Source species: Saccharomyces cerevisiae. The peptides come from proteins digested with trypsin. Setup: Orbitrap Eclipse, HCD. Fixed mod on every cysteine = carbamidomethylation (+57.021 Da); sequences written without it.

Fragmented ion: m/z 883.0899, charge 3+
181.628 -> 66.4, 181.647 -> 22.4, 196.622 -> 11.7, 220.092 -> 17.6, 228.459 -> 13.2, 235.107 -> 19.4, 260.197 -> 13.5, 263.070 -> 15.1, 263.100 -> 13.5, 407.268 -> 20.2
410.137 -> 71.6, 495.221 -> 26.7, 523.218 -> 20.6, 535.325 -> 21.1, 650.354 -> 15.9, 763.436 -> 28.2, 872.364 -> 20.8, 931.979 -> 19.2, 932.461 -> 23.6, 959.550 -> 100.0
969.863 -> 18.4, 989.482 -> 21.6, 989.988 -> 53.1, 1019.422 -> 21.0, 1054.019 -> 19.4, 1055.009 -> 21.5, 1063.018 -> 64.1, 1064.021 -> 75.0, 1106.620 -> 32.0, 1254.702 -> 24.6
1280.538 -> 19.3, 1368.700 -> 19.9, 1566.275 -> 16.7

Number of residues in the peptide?
It has 22 residues.

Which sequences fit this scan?
FDM[Oxidation]IFDSVGNHDFFPVIDQFLK - 99%

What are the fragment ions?
y8 959.550
b3 410.137
y18++ 1063.018
y9 1106.620
y6 763.436
y17++ 989.482
y4 535.325
b7 872.364
b4 523.218
y3 407.268
y11 1368.700
a2 235.107
y18-H2O++ 1054.019
y16++ 931.979
y5 650.354
internal-DM[Oxidation] 263.070
y2 260.197
b2 263.100

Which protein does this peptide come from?
Protein YIM1 (YIM1, P28625), residues 241 to 262.

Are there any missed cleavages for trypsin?
Zero.